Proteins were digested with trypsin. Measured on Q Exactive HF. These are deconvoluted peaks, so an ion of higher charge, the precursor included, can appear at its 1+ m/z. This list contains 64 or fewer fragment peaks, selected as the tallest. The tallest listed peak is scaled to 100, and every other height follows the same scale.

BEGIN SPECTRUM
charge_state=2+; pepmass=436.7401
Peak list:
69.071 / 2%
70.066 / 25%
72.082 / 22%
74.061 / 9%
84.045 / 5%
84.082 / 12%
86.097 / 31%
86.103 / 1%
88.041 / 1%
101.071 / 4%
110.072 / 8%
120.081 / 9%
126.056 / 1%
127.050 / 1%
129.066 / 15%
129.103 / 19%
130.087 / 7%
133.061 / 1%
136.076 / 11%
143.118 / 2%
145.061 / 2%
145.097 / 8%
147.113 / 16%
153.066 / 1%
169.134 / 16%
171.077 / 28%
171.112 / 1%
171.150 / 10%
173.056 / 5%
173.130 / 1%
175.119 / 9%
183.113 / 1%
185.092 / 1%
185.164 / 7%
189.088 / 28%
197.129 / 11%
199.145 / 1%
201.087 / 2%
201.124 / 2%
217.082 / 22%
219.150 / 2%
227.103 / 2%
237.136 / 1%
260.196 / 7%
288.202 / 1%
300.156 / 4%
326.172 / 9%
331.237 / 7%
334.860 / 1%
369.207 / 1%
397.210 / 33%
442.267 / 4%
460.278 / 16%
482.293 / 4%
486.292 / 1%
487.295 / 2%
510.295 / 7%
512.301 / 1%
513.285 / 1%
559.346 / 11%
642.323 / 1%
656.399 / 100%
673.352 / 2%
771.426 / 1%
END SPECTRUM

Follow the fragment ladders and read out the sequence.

The precursor is at m/z 436.7401, its charge is 2+, and its neutral mass is 871.466 Da.

y ladder, starting at 19.018 for water plus a proton, read from the C-terminus:
y1 147.113: +128.095 = K
y2 260.196: +113.083 = L/I
y3 331.237: +71.041 = A
y4 460.278: +129.041 = E
y5 559.346: +99.068 = V
y6 656.399: +97.053 = P
y7 771.426: +115.027 = D
MH+ - last y ion: 101.05 = T

We match the spectrum to TDPVEAIK, calculated mass 871.465 Da. Telling L from I takes more than these masses.

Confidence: 0.99
Ions assigned: 147.113 -> y1, 260.196 -> y2, 331.237 -> y3, 460.278 -> y4, 559.346 -> y5, 656.399 -> y6, 771.426 -> y7, 217.082 -> b2, 129.103 -> y1-H2O, 130.087 -> y1-NH3, 442.267 -> y4-H2O, 74.061 -> a1, 189.088 -> a2, 169.134 -> internal PV-CO, 197.129 -> internal PV, 201.087 -> internal EA, 300.156 -> internal VEA, 326.172 -> internal PVE, 397.210 -> internal PVEA, 510.295 -> internal PVEAI, 70.066 -> imm(P), 72.082 -> imm(V), 84.045 -> imm(E-H2O), 84.082 -> imm(K-NH3), 86.097 -> imm(L/I), 88.041 -> imm(D)